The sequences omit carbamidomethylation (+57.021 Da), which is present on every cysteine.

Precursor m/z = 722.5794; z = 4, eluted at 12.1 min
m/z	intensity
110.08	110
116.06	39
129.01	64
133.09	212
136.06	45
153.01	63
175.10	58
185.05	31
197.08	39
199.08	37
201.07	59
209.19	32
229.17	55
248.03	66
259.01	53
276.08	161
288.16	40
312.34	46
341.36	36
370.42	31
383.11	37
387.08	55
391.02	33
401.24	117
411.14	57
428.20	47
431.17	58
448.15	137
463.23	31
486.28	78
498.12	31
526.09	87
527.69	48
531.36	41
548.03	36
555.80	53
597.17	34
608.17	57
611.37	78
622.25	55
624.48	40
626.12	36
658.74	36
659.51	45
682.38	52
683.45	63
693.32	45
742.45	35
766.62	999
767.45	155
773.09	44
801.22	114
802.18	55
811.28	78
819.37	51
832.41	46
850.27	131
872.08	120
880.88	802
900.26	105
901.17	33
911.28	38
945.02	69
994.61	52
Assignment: DCDCLHVVEPMPVRGPDVEAYCLR
ID confidence: very strong
Mods: only the fixed ones
Calculated monoisotopic mass: 2886.2921 Da
Error: -1.3 ppm
Share of listed intensity explained: 56%
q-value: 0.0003
Observed mass: 2886.288 Da
Matched peaks: {"imm. H": 110.08, "imm. Y": 136.06, "y1+": 175.10, "a2+": 248.03, "b2+": 276.08, "y2+": 288.16, "b3+": 391.02, "b6++": 401.24, "y3+": 448.15, "y4+": 611.37, "y5+": 682.38, "y13++": 766.62, "b6+": 801.22, "b6+ isotope": 802.18, "y6+": 811.28, "y15++": 880.88, "b7+": 900.26, "b7+ isotope": 901.17, "y16++": 945.02, "y17++": 994.61}

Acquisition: Digestion protease: trypsin. What were the spectra measured on? Orbitrap Fusion Lumos. Fragment tolerance: 0.5 m/z.